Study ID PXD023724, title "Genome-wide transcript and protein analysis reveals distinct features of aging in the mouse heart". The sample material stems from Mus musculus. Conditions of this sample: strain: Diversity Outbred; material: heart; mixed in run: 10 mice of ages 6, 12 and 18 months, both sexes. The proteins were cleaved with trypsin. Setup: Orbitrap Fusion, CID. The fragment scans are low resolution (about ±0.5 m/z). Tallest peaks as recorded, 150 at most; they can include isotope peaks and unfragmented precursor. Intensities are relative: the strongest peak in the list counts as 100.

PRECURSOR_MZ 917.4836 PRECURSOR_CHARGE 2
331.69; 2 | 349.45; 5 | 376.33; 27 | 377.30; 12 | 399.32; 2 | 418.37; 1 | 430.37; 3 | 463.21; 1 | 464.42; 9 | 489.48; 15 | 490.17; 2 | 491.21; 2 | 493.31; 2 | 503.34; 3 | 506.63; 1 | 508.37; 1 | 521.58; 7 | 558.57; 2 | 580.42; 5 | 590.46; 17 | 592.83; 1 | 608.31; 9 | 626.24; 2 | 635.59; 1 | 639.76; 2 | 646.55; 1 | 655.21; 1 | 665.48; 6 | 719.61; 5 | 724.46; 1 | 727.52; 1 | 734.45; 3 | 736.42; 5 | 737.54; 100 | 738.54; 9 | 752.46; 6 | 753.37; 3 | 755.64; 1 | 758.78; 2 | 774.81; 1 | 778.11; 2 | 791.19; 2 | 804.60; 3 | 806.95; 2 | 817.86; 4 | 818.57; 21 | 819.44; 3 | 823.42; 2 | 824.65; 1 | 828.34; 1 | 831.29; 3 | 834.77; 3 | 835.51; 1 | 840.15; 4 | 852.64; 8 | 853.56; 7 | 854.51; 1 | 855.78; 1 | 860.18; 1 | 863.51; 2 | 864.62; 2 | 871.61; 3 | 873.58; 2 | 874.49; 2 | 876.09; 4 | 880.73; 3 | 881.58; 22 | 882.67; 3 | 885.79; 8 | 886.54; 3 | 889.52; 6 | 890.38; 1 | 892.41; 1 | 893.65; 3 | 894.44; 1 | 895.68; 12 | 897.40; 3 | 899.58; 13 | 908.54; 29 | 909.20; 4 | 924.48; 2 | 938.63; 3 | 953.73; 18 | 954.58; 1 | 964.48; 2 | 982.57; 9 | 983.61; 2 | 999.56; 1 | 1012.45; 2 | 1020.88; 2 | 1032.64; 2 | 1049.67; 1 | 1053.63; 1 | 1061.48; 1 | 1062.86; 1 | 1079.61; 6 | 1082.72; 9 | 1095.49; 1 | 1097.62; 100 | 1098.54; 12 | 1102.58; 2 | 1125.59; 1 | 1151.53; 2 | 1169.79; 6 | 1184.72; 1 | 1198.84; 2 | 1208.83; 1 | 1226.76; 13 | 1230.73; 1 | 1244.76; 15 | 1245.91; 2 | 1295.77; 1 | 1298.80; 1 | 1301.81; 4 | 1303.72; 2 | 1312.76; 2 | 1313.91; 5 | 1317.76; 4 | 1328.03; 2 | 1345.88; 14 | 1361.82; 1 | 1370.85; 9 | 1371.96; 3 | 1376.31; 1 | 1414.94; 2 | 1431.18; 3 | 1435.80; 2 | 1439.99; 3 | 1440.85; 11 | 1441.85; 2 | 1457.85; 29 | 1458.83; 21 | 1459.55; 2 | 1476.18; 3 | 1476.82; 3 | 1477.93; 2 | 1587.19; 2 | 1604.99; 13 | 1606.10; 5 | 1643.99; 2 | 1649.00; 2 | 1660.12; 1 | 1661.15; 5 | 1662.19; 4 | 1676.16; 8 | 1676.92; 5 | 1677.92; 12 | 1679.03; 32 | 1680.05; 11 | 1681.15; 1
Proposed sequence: (+229.16)-FSGSGSETDFTLK(+229.16)
Confidence: firm
Close rivals: -
Elemental formula: C76[13C]8H130N16[15N]2O27 | Error: -1.9 ppm | Backbone bonds with an ion: 12 of 12 | Neutral mass: 1832.953 Da
Explained peaks: 376.33 y1, 489.48 y2, 737.54 y4, 852.64 y5, 953.73 y6, 1082.72 y7, 1169.79 y8, 1226.76 y9, 1313.91 y10, 1370.85 y11, 1457.85 y12, 377.30 b1, 464.42 b2, 608.31 b4, 665.48 b5, 752.46 b6, 881.58 b7, 982.57 b8, 1097.62 b9, 1244.76 b10, 1458.83 b12, 719.61 y4-H2O, 503.34 b3-H2O, 734.45 b6-H2O, 863.51 b7-H2O, 1079.61 b9-H2O, 349.45 a1, 580.42 a4, 1317.76 a11, 590.46 b4-H2O or y3, 1440.85 y12-NH3 or b12-H2O, 908.54 parent-H2O(2+), 738.54 y4 M+1, 753.37 b6 M+1, 882.67 b7 M+1, 954.58 y6 M+1, 983.61 b8 M+1, 1098.54 b9 M+1, 1245.91 b10 M+1, 1371.96 y11 M+1